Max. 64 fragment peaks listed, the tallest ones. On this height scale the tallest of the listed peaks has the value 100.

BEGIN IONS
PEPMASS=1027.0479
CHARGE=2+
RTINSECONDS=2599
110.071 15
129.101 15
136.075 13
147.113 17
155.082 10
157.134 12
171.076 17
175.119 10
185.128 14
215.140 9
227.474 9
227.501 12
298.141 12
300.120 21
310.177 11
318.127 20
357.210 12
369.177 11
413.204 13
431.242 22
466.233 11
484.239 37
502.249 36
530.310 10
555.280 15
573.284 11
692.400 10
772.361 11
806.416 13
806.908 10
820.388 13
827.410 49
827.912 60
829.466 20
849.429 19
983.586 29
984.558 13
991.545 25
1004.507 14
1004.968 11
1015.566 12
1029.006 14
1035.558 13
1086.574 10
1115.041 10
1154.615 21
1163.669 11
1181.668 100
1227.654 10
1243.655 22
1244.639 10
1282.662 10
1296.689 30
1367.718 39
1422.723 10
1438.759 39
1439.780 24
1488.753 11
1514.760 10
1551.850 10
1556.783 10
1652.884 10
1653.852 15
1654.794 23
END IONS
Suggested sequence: AISETLAADPTPAATIVHFK
Probability: 99%
Mods: none
Theoretical neutral mass: 2052.0892 Da
Error: -3.9 ppm
Bond coverage: 12 of 19
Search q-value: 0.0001
Source protein: Tensin-1 (TNS1, Q9GLM4)
Residues: 1769-1788
Organism: Bos taurus
Neutral mass: 2052.081 Da
Order not fixed by the main ion series: S3-E4, P10-T11, P12-I16, H18-F19
Annotation:
110.07	immonium H
129.10	y1-H2O
147.11	y1
157.13	a2
185.13	b2
300.12	int. SET-H2O
318.13	int. SET
357.21	int. TLAA
431.24	y3
484.24	b5-H2O
502.25	b5
530.31	y4
983.59	y9
991.55	y19++
1163.67	y11-H2O
1181.67	y11
1296.69	y12
1367.72	y13
1438.76	y14
1551.85	y15
1652.88	y16

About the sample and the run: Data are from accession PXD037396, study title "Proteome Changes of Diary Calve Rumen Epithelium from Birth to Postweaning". Organism of origin: Bos taurus. Sample details: strain: Holstein; material: rumen epithelium. The digest was prepared with trypsin. Precursors were fragmented using HCD; instrument: Q Exactive HF.